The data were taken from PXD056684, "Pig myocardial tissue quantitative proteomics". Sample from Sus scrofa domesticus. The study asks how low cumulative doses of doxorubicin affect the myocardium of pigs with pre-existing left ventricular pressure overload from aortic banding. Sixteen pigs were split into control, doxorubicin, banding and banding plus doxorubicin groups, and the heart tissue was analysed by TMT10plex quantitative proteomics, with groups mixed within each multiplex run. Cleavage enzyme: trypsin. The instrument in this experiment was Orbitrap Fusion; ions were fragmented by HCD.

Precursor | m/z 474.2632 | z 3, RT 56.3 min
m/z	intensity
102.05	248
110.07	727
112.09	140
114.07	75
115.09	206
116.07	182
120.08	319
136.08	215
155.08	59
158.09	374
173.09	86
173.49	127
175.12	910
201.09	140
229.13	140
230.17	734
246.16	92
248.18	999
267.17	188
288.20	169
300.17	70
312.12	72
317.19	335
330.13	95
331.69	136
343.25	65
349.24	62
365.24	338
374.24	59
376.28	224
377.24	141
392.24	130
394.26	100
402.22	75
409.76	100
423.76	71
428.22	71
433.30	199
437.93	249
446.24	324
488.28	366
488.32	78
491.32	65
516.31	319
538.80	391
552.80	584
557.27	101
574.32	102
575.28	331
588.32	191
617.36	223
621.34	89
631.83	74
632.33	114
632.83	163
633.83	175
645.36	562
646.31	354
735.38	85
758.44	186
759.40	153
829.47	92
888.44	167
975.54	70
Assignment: [TMT6plex]-FRELAEEAAR
Reliability: 0.99
Alternatives: n/a
PTMs: a TMT 6/10/11-plex tag on the N-terminus | Chemical formula: C59[13C]4H102N17[15N]O19 | Precursor mass error: +0.3 ppm | Cleavages seen: 9 of 9 | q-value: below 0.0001 | Observed mass: 1419.768 Da | Order taken from the database: none
Fragment matches: 102.05 [imm(E)], 112.09 [imm(R-NH3)], 120.08 [imm(F)], 158.09 [y1-NH3], 173.09 [AE-CO internal], 175.12 [y1], 201.09 [AE internal], 229.13 [y2-NH3], 230.17 [tag ion], 246.16 [y2], 267.17 [b2++], 300.17 [y3-NH3], 312.12 [AEE-H2O internal], 317.19 [y3], 330.13 [AEE internal], 331.69 [b3++], 349.24 [a1], 377.24 [b1], 423.76 [b5++], 428.22 [y4-H2O], 446.24 [y4], 488.28 [b6++], 516.31 [b2-NH3], 552.80 [b7++], 557.27 [y5-H2O], 575.28 [y5], 588.32 [b8++], 645.36 [b3-NH3], 646.31 [y6], 758.44 [b4-NH3], 759.40 [y7], 829.47 [b5-NH3], 888.44 [y8], 975.54 [b6]